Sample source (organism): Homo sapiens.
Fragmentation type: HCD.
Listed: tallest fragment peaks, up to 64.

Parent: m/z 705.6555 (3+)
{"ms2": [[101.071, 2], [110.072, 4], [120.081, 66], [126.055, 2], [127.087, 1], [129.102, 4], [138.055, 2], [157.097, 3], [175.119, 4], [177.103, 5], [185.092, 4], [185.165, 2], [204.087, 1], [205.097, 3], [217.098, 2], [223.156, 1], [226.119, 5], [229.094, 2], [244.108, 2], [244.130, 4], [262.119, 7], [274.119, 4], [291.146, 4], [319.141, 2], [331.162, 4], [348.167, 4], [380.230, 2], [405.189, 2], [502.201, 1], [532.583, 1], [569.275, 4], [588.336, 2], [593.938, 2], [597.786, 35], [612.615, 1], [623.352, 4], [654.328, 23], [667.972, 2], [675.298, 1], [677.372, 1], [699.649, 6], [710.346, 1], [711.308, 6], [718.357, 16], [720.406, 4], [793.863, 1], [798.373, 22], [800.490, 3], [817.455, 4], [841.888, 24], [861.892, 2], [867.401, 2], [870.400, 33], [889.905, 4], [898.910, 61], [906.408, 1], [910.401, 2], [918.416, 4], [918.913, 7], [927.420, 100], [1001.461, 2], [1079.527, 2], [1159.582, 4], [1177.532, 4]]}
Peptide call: GGFGGGSC[+57.0215]QLGGGRGVSTC[+57.0215]STR
Estimated confidence: 0.99
Modifications: carbamidomethylation on C8 and carbamidomethylation on C19
Calculated mass: 2113.9382 Da
Precursor error: +3.1 ppm
Backbone bonds with an ion: 12 of 21
From protein: Keratin, type I cytoskeletal 13 (KRT13, P13646)
Observed mass: 2113.945 Da
Residues whose order the peaks leave open: G1-F3, G12-R14, G15-V16, S17-T21
Fragment annotation: 101.071: imm. Q, 120.081: imm. F, 129.102: internal GV-CO, 157.097: internal GV, 175.119: y1, 177.103: internal GF-CO, 205.097: internal GF, 226.119: internal GVS-H2O, 244.108: b3-H2O, 244.130: internal GVS, 262.119: b3, 291.146: a4, 319.141: b4, 502.201: b7-H2O, 569.275: y11^2, 597.786: y12^2, 654.328: y13^2, 699.649: precursor-H2O^3, 711.308: y6, 718.357: y14^2, 798.373: y15^2, 841.888: y16^2, 861.892: y17-NH3^2, 867.401: y8, 870.400: y17^2, 889.905: y18-H2O^2, 898.910: y18^2, 918.416: y19-H2O^2, 918.913: y19-NH3^2, 927.420: y19^2, 1177.532: y12-NH3